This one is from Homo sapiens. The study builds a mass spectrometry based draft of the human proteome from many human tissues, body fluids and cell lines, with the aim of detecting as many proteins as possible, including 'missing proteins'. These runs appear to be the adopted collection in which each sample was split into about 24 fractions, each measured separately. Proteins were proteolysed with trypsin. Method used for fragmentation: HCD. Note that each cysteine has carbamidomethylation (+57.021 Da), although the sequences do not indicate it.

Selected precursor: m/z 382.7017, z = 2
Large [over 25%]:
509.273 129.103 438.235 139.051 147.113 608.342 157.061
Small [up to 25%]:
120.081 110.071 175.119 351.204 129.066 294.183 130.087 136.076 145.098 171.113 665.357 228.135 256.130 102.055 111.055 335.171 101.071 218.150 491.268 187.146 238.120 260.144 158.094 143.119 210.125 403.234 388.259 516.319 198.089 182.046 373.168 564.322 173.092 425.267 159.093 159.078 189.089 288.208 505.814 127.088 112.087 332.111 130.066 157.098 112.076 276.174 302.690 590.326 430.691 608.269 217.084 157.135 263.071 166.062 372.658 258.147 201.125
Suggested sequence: [Acetyl]-GGVASGFK
Match probability: 0.99
Chemical formula: C34H53N9O11; Calculated monoisotopic mass: 763.3865 Da; Precursor mass error: +3.1 ppm; Explained intensity: 65%; Bond coverage: 7 of 7; Taxon: Homo sapiens; Precursor neutral mass: 763.389 Da; Order taken from the database: none
Peak labels: {"147.113": "y1", "294.183": "y2", "351.204": "y3", "438.235": "y4", "509.273": "y5", "608.342": "y6", "665.357": "y7", "157.061": "b2", "256.130": "b3", "129.103": "y1-18", "130.087": "y1-17", "276.174": "y2-18", "590.326": "y6-18", "139.051": "b2-18", "238.120": "b3-18", "129.066": "a2", "228.135": "a3", "143.119": "internal VA-28", "157.098": "internal GV", "159.078": "internal AS", "171.113": "internal VA", "258.147": "internal VAS", "120.081": "imm F"}